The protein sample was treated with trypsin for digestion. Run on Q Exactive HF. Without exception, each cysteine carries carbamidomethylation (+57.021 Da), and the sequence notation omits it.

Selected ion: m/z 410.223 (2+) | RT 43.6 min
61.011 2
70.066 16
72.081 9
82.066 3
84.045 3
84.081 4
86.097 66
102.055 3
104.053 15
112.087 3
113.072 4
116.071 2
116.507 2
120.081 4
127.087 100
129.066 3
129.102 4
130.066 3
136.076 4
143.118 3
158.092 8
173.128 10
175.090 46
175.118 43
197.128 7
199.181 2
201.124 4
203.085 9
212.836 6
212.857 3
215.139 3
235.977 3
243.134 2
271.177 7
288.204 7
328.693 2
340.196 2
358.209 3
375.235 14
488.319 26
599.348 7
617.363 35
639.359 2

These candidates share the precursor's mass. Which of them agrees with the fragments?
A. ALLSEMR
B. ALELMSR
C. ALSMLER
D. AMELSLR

Candidate D, AMELSLR. Count the b and y ions that match: 1 for A, 1 for B, 1 for C and 6 for D.

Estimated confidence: near certain, 99%
What each peak is:
mz,ion
84.045,imm. E-H2O
86.097,imm. L/I
102.055,imm. E
104.053,imm. M
112.087,imm. R-NH3
158.092,y1-NH3
173.128,internal LS-CO
175.090,a2
175.118,y1
201.124,internal LS
203.085,b2
215.139,internal EL-CO
243.134,internal EL
271.177,y2-NH3
288.204,y2
358.209,y3-NH3
375.235,y3
488.319,y4
599.348,y5-H2O
617.363,y5